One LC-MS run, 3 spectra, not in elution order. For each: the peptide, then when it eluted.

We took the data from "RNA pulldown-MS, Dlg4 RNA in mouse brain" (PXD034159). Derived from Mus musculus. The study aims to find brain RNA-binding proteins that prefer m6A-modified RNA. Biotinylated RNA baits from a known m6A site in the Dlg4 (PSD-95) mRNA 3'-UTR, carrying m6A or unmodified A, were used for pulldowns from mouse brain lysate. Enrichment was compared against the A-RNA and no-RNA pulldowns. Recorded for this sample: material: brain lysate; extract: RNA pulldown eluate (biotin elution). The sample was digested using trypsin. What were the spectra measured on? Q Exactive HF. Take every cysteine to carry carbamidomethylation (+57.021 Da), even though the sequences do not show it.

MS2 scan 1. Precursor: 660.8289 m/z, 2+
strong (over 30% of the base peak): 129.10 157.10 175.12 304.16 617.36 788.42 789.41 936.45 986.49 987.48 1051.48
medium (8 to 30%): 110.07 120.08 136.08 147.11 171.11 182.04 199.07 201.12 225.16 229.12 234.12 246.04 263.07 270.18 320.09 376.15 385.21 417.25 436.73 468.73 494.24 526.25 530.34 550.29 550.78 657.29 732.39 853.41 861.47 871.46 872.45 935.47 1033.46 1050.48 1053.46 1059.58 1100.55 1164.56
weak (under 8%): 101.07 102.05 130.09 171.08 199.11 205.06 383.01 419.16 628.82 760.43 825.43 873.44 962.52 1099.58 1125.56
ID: GVIDM(ox)GN(deam)SLIER
How sure: near certain, 99%
Other contenders: nothing close
Marked peaks: imm E 102.05, a2 129.10, b2 157.10, y1 175.12, internal-SL 201.12, internal-M(ox)G 205.06, internal-ID 229.12, internal-DM(ox) 263.07, b3 270.18, y2 304.16, internal-DM(ox)G 320.09, internal-IDM(ox) 376.15, b4 385.21, y3 417.25, y8-CH4SO^2 436.73, y8^2 468.73, y5 617.36, precursor-CH4SO^2 628.82, y6 732.39, y7 789.41, y8-CH4SO 872.45, y8 936.45, y9-CH4SO 987.48, y9-H2O 1033.46, y9 1051.48, y10-CH4SO 1100.55, y10 1164.56
tR = 37.9 min

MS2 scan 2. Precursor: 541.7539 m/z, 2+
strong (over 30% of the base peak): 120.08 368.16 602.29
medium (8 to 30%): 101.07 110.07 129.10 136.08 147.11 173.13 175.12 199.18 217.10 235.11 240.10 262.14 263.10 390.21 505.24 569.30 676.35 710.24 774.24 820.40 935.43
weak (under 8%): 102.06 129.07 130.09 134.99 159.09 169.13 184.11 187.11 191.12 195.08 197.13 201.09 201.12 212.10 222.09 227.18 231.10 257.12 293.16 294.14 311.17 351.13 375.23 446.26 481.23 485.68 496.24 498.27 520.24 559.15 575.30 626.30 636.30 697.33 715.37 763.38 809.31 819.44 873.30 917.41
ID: FN(deam)GSTEALDK
How sure: near certain, 99%
Other contenders: nothing close
Marked peaks: imm E 102.06, imm F 120.08, y1-H2O 129.10, y1-NH3 130.09, y1 147.11, a2 235.11, y2 262.14, b2 263.10, y3 375.23, y4 446.26, y5 575.30, y6 676.35, y7 763.38, y8 820.40, y9-H2O 917.41, y9 935.43
tR = 24.5 min

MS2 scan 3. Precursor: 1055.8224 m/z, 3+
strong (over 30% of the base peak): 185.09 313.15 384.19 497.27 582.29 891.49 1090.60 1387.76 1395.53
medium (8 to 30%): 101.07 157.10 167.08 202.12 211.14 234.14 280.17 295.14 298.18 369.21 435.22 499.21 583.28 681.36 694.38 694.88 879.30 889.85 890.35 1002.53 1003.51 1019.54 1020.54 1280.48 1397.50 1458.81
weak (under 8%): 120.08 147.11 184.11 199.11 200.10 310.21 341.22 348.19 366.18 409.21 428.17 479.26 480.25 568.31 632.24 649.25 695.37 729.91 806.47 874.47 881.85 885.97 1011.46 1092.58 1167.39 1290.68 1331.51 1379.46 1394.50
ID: TPSSM(ox)EN(deam)DSSNLDPSQAPSLAQPLVFSNSK
How sure: very likely, 90%
Other contenders: TPSSM(ox)ENDSSN(deam)LDPSQAPSLAQPLVFSNSK - long shot, 5%
Positional isomers that this scan does not fully resolve.
Marked peaks, assuming the first: imm Q 101.07, imm F 120.08, y1 147.11, internal-PS-CO 157.10, internal-PS-H2O 167.08, internal-PS 185.09, b2 199.11, internal-QA 200.10, internal-PL 211.14, y2 234.14, internal-PSL-H2O 280.17, internal-PSQ-H2O 295.14, internal-PSL 298.18, internal-PLV 310.21, internal-PSQ 313.15, y3 348.19, internal-APSL 369.21, internal-PSQA 384.19, internal-DPSQ 428.17, y4 435.22, internal-PSLAQ 497.27, y5 582.29, b6 649.25, y6 681.36, y13^2 694.38, y13^2 iso1 694.88, y14^2 729.91, y8-NH3 874.47, b8 879.30, y17^2 885.97, y8 891.49, y9-NH3 1002.53, y9 1019.54, y9 iso1 1020.54, y10 1090.60, b11 1167.39, b12 1280.48, y12 1290.68, b13-CH4SO 1331.51, y13 1387.76, b13 1395.53, y14 1458.81
tR = 52.6 min